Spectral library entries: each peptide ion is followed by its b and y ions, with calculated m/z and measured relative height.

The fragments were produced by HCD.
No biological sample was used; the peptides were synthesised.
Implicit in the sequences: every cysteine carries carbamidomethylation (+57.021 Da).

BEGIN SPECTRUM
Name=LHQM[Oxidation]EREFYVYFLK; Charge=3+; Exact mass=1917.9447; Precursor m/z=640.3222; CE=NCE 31
m/z | Intensity | annotation
:--- | :--- | :---
147.113 | 70 | y1+
251.150 | 100 | b2+
260.197 | 43 | y2+
379.209 | 12 | b3+
407.265 | 17 | y3+
544.253 | 16 | b8++
570.329 | 14 | y4+
625.785 | 69 | b9++
632.840 | 7 | y9++
669.397 | 3 | y5+
675.319 | 88 | b10++
756.851 | 44 | b11++
770.879 | 17 | y11++
830.385 | 13 | b12++
832.460 | 14 | y6+
834.908 | 89 | y12++
903.438 | 13 | y13++
1349.631 | 11 | b10+
END SPECTRUM

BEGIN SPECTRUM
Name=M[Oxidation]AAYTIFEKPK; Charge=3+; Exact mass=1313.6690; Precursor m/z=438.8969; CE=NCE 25
m/z | Intensity | annotation
:--- | :--- | :---
147.113 | 6 | y1+
186.634 | 2 | y3++
219.080 | 29 | b2+
244.166 | 38 | y2+
251.155 | 2 | y4++
290.117 | 20 | b3+
324.689 | 92 | y5++
372.261 | 25 | y3+
381.231 | 21 | y6++
431.755 | 16 | y7++
453.180 | 11 | b4+
501.303 | 45 | y4+
513.287 | 13 | y8++
548.805 | 16 | y9++
554.228 | 25 | b5+
584.324 | 11 | y10++
648.372 | 100 | y5+
667.312 | 4 | b6+
761.456 | 9 | y6+
862.503 | 5 | y7+
1025.567 | 1 | y8+
END SPECTRUM

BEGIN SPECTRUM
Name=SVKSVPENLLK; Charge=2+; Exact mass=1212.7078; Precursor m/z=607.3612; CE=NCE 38
m/z | Intensity | annotation
:--- | :--- | :---
147.113 | 20 | y1+
187.108 | 11 | b2+
260.197 | 16 | y2+
299.682 | 1 | b6++
315.203 | 11 | b3+
357.213 | 2 | y6++
373.281 | 8 | y3+
402.235 | 14 | b4+
421.224 | 1 | b8++
487.324 | 17 | y4+
501.303 | 9 | b5+
514.311 | 7 | y9++
598.356 | 1 | b6+
616.366 | 5 | y5+
713.419 | 100 | y6+
727.398 | 5 | b7+
812.488 | 14 | y7+
841.441 | 7 | b8+
899.520 | 31 | y8+
954.525 | 1 | b9+
1027.615 | 13 | y9+
END SPECTRUM

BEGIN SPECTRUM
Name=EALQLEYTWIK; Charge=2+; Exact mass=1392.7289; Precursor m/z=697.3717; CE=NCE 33
m/z | Intensity | annotation
:--- | :--- | :---
147.113 | 31 | y1+
201.087 | 100 | b2+
260.197 | 30 | y2+
314.171 | 22 | b3+
442.230 | 13 | b4+
446.276 | 39 | y3+
476.761 | 1 | y7++
540.790 | 1 | y8++
547.324 | 33 | y4+
555.314 | 4 | b5+
597.332 | 1 | y9++
684.356 | 1 | b6+
710.387 | 41 | y5+
839.430 | 54 | y6+
952.514 | 74 | y7+
1080.572 | 24 | y8+
1193.656 | 8 | y9+
1264.694 | 1 | y10+
END SPECTRUM

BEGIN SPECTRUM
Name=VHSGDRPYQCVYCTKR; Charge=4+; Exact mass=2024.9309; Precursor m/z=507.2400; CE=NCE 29
m/z | Intensity | annotation
:--- | :--- | :---
175.119 | 11 | y1+
237.135 | 41 | b2+
282.650 | 4 | y4++
303.214 | 4 | y2+
324.167 | 3 | b3+
347.502 | 3 | b9+++
364.181 | 10 | y5++
400.845 | 3 | b10+++
404.262 | 17 | y3+
456.720 | 2 | b8++
493.731 | 3 | y7++
496.215 | 5 | b5+
510.915 | 4 | y11+++
520.749 | 16 | b9++
564.292 | 39 | y4+
568.264 | 15 | y13+++
597.275 | 100 | y14+++
600.764 | 23 | b10++
639.292 | 15 | y9++
642.961 | 18 | y15+++
650.299 | 13 | b11++
687.818 | 4 | y10++
727.356 | 53 | y5+
823.382 | 3 | y12++
826.424 | 9 | y6+
851.893 | 4 | y13++
895.409 | 3 | y14++
986.455 | 7 | y7+
END SPECTRUM